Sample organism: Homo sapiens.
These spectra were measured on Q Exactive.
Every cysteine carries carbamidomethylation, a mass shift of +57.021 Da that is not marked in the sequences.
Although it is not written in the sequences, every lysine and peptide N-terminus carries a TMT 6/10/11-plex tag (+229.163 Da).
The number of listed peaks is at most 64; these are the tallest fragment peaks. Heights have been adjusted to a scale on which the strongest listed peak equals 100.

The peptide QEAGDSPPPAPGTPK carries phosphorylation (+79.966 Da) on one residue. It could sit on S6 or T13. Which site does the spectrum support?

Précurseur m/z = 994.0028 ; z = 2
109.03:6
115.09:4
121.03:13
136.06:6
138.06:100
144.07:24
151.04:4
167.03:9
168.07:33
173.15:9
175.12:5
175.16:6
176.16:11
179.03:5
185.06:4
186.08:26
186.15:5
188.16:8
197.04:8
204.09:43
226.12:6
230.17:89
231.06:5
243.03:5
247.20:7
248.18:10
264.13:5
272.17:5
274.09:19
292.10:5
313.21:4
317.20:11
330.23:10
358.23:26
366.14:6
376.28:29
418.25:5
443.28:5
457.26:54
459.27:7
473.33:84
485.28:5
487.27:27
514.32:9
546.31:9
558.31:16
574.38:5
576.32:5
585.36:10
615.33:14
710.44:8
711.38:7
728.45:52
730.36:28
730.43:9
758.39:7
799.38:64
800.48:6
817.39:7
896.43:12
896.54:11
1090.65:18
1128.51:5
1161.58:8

S6 accounts for y5 at 728.45, y7 at 896.54 and y9 at 1090.65, which T13 cannot do. Site assignment: S6 (QEAGDS[+79.9663]PPPAPGTPK).

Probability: 0.99
Fragment assignments:
376.28	y1
473.33	y2
574.38	y3
728.45	y5
896.54	y7
1090.65	y9
358.23	b1
487.27	b2
558.31	b3
615.33	b4
730.36	b5
710.44	y5-18
799.38	b6-98
896.43	b7-98
1161.58	b10-98
330.23	a1
459.27	a2
226.12	int(APG)
230.17	tag ion